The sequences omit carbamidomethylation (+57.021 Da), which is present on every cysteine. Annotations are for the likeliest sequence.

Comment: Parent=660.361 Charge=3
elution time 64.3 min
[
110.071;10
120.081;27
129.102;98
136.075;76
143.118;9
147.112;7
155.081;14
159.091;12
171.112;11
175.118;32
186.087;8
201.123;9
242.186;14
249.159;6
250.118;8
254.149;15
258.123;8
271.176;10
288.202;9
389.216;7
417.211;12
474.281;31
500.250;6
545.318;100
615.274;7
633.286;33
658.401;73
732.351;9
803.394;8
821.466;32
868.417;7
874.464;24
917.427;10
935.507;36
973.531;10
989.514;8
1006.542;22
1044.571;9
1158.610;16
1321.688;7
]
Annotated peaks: y1 175.118; y2 288.202; y3 474.281; y4 545.318; y6 821.466; y7 935.507; y8 1006.542; b2 242.186; b8 874.464; b9 973.531; b10 1044.571; b11 1158.610; b12 1321.688; y2-NH3 271.176; y8-NH3 989.514; internal VA-CO 143.118; internal PG 155.081; internal VA 171.112; internal AN 186.087; internal PGV 254.149; internal AW 258.123; internal PGVY 417.211; internal PGVYTD 633.286; imm. Y 136.075; imm. W 159.091
Candidate peptides:
- LKPGVYTDVANYLAWIR | 98%
Modified residues: none | Formula: C94H143N23O24 | Theoretical neutral mass: 1978.0676 Da | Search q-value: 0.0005 | Stretches of unproven order: L1-K2, P3-D8

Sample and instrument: The proteins had been digested by trypsin. The spectra were recorded on Q Exactive HF-X.